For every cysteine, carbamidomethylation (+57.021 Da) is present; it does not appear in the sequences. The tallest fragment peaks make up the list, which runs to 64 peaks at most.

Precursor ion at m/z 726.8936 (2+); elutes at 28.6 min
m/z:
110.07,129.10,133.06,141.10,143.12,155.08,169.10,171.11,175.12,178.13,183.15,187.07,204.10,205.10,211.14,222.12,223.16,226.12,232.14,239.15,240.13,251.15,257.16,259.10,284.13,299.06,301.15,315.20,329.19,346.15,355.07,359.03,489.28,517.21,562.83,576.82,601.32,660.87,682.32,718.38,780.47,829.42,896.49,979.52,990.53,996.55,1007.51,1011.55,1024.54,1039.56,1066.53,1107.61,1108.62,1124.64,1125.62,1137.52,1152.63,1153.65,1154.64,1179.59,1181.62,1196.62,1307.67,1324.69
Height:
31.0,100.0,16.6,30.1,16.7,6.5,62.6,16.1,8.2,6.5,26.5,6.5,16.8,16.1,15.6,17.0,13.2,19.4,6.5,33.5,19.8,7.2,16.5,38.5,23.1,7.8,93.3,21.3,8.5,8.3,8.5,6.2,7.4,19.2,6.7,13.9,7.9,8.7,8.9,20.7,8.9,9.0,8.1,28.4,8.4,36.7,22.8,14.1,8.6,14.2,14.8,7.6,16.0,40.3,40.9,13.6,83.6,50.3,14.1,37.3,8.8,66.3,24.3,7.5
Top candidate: KQAESERPILPAN, probability 99%
Elemental formula: C62H105N19O21
Share of listed intensity explained: 55%
Cleavages seen: 9 of 12
From protein: Microprocessor complex subunit DGCR8 (DGCR8, Q8WYQ5)
Taxon: Homo sapiens
Observed mass: 1451.773 Da
Order not fixed by the main ion series: A3-E4, S5-E6, P8-I9
Peak assignments: 133.06 [y1], 141.10 [PA-CO internal], 169.10 [PA internal], 183.15 [PI-CO internal], 187.07 [y2-NH3], 204.10 [y2], 211.14 [PI internal], 239.15 [b2-H2O], 240.13 [b2-NH3], 257.16 [b2], 284.13 [y3-NH3], 301.15 [y3], 576.82 [b10²⁺], 660.87 [b12²⁺], 718.38 [parent-NH3²⁺], 780.47 [y7], 829.42 [b7], 979.52 [y9-NH3], 996.55 [y9], 1011.55 [a9], 1039.56 [b9], 1124.64 [a10], 1152.63 [b10], 1179.59 [y11-NH3], 1196.62 [y11], 1307.67 [y12-NH3], 1324.69 [y12]

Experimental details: Sample origin: Homo sapiens. Acquired with HCD fragmentation.